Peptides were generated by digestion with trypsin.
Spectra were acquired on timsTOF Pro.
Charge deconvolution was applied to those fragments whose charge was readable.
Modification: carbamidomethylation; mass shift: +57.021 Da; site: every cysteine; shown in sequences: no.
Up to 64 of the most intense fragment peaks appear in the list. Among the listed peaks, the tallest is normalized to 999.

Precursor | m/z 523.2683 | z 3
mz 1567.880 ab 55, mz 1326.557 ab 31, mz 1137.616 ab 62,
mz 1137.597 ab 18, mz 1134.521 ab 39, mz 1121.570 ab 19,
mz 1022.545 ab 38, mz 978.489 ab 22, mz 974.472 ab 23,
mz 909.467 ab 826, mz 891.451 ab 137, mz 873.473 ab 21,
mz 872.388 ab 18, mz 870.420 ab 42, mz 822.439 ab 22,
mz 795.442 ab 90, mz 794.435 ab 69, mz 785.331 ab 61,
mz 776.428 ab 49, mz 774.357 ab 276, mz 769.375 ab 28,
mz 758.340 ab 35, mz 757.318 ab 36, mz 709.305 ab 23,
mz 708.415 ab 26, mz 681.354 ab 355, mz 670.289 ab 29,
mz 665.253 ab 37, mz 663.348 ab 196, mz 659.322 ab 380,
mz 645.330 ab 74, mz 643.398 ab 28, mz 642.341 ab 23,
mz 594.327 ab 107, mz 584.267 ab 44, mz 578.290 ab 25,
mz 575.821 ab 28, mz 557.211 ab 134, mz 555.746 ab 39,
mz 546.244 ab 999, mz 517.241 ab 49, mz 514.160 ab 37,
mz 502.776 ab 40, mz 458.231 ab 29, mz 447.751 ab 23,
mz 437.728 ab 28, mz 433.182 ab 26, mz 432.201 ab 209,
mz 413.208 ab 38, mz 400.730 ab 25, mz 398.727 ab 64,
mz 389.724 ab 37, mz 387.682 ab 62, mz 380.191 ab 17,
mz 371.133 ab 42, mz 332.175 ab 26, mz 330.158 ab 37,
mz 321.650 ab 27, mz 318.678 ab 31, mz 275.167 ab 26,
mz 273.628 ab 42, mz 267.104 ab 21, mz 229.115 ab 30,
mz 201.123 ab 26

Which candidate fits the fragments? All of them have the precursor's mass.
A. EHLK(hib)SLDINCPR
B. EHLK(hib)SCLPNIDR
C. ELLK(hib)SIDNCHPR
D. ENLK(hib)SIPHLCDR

A, which is EHLK(hib)SLDINCPR. b and y ions matched to peaks: 14 for A, 5 for B, 1 for C and 0 for D.

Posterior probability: 90%
Annotated peaks: 546.244: y4; 909.467: b7; 659.322: y5; 681.354: b5; 774.357: y6; 432.201: y3; 663.348: b5-H2O; 891.451: b7-H2O; 594.327: b4; 794.435: b6; 387.682: y6++; 776.428: b6-H2O; 870.420: y7-NH3; 273.628: y4++; 502.776: b8-H2O++; 1022.545: b8; 757.318: y6-NH3; 321.650: y5-NH3++; 332.175: b5-H2O++; 201.123: int. SL; 642.341: y10-H2O++; 974.472: y8; 267.104: b2; 380.191: b3